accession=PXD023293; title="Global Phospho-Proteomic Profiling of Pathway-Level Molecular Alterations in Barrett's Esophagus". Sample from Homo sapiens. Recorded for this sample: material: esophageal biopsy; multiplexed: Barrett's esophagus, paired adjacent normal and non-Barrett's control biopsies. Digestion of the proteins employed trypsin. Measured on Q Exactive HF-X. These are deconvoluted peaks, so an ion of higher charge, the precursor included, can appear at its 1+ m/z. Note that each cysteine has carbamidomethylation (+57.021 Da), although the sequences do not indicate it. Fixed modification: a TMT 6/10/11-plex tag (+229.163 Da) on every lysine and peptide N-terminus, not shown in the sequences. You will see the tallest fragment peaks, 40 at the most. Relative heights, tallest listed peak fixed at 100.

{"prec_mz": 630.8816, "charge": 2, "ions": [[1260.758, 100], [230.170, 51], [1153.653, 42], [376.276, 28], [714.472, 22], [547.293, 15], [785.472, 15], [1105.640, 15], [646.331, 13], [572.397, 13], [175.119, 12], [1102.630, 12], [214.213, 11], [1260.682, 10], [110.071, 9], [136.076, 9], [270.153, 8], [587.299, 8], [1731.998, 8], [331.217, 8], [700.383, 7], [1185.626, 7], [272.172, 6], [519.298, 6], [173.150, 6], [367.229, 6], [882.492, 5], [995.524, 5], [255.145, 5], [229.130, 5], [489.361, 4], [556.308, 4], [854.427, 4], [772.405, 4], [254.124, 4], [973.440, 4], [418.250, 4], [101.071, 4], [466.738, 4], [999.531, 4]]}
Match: TSEPQLK
Match probability: 98%
Modifications: only the fixed ones | Formula: C50[13C]8H99N11[15N]2O17 | Calculated monoisotopic mass: 1259.7491 Da | Precursor error: -0.4 ppm | Cleavages seen: 5 of 6 | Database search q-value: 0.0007 | Source protein: Uncharacterized protein C11orf98 (C11orf98, E9PRG8) | Position in protein: 97-103 | Taxon: Homo sapiens
Fragment assignments:
ion	m/z
Q immonium	101.07
intact tag	230.17
b1	331.22
y1	376.28
b2	418.25
y2	489.36
a3	519.30
b3	547.29
y4	714.47
b5	772.41
p	1260.76